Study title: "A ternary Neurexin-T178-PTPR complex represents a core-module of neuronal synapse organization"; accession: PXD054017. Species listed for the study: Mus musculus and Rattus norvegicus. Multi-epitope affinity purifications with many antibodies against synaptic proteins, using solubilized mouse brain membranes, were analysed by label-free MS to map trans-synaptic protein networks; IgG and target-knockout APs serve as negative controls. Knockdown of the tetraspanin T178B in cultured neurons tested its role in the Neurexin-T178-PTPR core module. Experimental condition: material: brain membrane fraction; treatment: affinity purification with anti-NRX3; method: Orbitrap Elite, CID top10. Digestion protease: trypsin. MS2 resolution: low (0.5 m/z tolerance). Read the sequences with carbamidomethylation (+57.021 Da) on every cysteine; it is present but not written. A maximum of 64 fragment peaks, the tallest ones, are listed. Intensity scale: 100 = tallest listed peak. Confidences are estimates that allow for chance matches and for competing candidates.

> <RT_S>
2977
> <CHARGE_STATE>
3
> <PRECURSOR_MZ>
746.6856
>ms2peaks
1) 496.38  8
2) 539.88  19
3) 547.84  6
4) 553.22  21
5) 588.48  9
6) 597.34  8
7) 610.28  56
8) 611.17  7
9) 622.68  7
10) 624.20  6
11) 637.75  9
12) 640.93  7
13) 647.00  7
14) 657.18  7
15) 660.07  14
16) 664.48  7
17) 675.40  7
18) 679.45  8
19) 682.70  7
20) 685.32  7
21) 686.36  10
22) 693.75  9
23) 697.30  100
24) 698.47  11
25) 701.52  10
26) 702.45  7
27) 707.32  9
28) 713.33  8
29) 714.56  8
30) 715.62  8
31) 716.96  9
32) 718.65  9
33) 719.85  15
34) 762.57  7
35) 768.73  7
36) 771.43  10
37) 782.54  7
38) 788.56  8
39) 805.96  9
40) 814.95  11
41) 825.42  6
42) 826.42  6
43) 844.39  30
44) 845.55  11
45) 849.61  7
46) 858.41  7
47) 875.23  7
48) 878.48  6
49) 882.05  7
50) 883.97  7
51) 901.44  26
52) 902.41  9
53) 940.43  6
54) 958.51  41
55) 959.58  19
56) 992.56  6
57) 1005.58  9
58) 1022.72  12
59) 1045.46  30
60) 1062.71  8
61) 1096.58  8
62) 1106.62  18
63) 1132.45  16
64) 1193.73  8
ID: IS[Formyl]SSKGSLGGGFSSGGFSGGSFSR
ID confidence: 35%
Also possible: [Formyl]-ISSSKGSLGGGFSSGGFSGGSFSR 20%; ISSS[Formyl]KGSLGGGFSSGGFSGGSFSR 10%; ISS[Formyl]SKGSLGGGFSSGGFSGGSFSR 10%
Observed mass: 2237.035 Da
Peak assignments for the first candidate: [(496.38, "y4"), (553.22, "y5"), (610.28, "y6"), (697.30, "y7"), (844.39, "y8"), (901.44, "y9"), (958.51, "y10"), (1045.46, "y11"), (1132.45, "y12"), (782.54, "y17++"), (1005.58, "y22++"), (675.40, "b7"), (788.56, "b8"), (1106.62, "b12"), (1193.73, "b13"), (597.34, "b13++"), (814.95, "b18++"), (940.43, "y10-H2O"), (716.96, "y16-H2O++"), (805.96, "b18-H2O++"), (588.48, "b6 or b13-H2O++"), (771.43, "b17++ or b8-NH3"), (611.17, "y6 isotope"), (698.47, "y7 isotope")]